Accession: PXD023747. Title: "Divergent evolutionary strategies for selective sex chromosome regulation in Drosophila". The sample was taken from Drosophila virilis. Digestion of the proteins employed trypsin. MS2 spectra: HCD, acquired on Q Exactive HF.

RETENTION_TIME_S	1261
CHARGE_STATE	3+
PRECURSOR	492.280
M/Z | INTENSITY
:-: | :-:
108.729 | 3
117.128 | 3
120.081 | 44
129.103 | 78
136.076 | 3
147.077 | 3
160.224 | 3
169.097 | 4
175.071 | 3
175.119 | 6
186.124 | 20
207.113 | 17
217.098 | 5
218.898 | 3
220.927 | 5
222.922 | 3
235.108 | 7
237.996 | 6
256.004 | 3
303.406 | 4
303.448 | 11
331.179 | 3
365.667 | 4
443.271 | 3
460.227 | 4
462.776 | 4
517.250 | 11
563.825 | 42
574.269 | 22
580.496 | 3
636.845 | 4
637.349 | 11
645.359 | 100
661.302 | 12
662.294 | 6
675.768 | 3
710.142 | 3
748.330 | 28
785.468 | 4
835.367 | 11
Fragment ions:
175.12 y1
785.47 y7
563.83 y10²⁺
645.36 y11²⁺
186.12 b2
462.78 y8-NH3²⁺
636.85 y11-NH3²⁺
169.10 b2-NH3
331.18 b3-H2O
136.08 imm Y
Sequence: GKYGQRPAKNTVR (confidence 0.90)
Modifications: none
Chemical formula: C63H107N23O18
Theoretical neutral mass: 1473.8164 Da
Matched intensity: 37%
Bond coverage: 4 of 12
Source protein: Large ribosomal subunit protein eL28 (Dvir\GJ15527, B4MFW1)
Position in protein: 71-83
Organism: Drosophila virilis
Stretches of unproven order: G1-K2, G4-R6, P7-V12
Likely co-fragmented peptide: FSSSGGGGGGGR, 2+, precursor 491.72. Ions: b2 235.11, y6 460.23, y7 517.25, y8 574.27, y9 661.30, y10 748.33, y11 835.37